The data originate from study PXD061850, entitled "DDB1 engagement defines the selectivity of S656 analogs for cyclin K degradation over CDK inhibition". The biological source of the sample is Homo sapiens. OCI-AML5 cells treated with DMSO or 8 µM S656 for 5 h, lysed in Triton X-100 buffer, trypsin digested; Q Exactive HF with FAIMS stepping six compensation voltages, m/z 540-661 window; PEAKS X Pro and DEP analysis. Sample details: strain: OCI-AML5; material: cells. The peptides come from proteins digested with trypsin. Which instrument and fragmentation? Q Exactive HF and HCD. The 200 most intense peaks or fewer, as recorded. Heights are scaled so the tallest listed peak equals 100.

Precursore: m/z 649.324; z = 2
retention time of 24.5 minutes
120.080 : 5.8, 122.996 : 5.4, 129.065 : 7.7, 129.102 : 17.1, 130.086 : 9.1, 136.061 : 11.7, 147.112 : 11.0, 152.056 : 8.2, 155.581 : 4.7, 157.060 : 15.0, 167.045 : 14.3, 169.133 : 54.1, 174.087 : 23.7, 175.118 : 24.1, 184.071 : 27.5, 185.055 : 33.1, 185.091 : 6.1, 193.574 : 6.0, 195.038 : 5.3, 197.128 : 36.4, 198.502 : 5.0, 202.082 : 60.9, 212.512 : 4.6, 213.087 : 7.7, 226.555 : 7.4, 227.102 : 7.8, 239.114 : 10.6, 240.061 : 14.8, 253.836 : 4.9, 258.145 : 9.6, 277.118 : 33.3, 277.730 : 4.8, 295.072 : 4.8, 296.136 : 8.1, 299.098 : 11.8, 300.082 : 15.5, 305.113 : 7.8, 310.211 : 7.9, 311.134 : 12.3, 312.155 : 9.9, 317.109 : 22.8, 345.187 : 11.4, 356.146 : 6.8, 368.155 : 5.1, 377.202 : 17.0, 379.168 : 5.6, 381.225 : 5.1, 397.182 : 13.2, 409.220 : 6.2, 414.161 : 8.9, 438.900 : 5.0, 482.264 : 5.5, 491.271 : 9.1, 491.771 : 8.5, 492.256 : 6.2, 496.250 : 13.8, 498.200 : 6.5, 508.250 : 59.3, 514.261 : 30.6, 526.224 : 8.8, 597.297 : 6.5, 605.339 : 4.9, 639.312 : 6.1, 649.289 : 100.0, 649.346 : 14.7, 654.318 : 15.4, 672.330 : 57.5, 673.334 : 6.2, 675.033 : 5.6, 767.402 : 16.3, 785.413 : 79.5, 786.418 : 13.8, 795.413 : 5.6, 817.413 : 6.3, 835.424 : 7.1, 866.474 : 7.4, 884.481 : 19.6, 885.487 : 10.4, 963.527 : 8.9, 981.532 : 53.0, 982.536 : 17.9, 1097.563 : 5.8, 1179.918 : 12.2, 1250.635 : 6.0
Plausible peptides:
1) NSDPVIGTHTEK 0.99
Elemental formula: C54H88N16O21
Calculated mass: 1296.6310 Da
Matched intensity: 62%
Organism: Homo sapiens
Observed mass: 1296.633 Da
Peak labels: y1-H2O 129.102; y1-NH3 130.086; y1 147.112; internal-PV-CO 169.133; a2 174.087; b2-H2O 184.071; b2-NH3 185.055; internal-DP-CO 185.091; internal-PV 197.128; b2 202.082; internal-DP 213.087; internal-TH 239.114; y2-H2O 258.145; internal-GTH 296.136; b3-H2O 299.098; b3-NH3 300.082; internal-PVI 310.211; internal-DPV 312.155; b3 317.109; internal-HTE 368.155; y3 377.202; internal-GTHT 397.182; internal-IGTH 409.220; b4 414.161; y9-H2O 2+ 482.264; y9 2+ 491.271; y9 2+ isotope 491.771; y4-H2O 496.250; y4 514.261; y5-H2O 597.297; internal-PVIGTH 605.339; y6-H2O 654.318; y6 672.330; y6 isotope 673.334; y7-H2O 767.402; y7 785.413; y7 isotope 786.418; y8-H2O 866.474; y8 884.481; y8 isotope 885.487; y9-H2O 963.527; y9 981.532; y9 isotope 982.536